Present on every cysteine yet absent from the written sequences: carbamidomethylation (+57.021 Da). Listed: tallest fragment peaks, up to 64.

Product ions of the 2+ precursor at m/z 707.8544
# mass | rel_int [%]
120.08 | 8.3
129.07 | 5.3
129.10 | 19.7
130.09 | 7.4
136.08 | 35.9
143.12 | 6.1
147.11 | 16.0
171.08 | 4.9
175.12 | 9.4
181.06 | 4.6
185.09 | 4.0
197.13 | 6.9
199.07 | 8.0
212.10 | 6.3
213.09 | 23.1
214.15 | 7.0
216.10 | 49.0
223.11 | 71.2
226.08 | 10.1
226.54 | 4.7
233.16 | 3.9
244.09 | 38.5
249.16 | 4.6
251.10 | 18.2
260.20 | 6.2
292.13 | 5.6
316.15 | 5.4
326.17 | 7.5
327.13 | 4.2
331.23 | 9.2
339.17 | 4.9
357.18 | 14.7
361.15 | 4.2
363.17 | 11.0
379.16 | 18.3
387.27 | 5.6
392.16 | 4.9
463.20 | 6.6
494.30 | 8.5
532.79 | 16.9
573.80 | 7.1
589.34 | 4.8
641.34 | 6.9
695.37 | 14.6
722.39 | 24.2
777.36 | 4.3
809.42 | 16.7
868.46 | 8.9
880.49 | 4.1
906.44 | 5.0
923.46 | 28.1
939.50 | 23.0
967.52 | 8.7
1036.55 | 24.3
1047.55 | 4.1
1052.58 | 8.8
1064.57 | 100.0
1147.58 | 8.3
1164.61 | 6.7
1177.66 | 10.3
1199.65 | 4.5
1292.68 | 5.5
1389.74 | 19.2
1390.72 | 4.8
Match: SYQLNSPMYALK
ID confidence: firm, 99%
Next best: -
Elemental formula: C64H99N15O19S | Theoretical neutral mass: 1413.6962 Da | Precursor error: -1.4 ppm | Intensity explained: 40% | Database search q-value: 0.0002 | Source protein: Monosaccharide ABC transporter ATP-binding protein, CUT2 family (Ferpe_1691, H9UE06) | Location: 341-352 | Order not fixed by the main ion series: S1-Y2, P7-M8
Marked peaks: y1-H2O 129.10; y1-NH3 130.09; imm. Y 136.08; y1 147.11; a2 223.11; b2 251.10; y2 260.20; y3 331.23; b3-H2O 361.15; b3 379.16; int PMY 392.16; int PMYA 463.20; y4 494.30; y10-H2O 2+ 573.80; y6 722.39; y7 809.42; y8-NH3 906.44; y8 923.46; y9 1036.55; y10-NH3 1147.58; y10 1164.61

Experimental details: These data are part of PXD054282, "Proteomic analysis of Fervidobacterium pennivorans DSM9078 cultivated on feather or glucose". Sample source (organism): Fervidobacterium pennivorans DSM 9078. Recorded for this sample: strain: DSM 9078; genome: CP003260. Proteins were digested with trypsin. Data acquired on Orbitrap Exploris 480.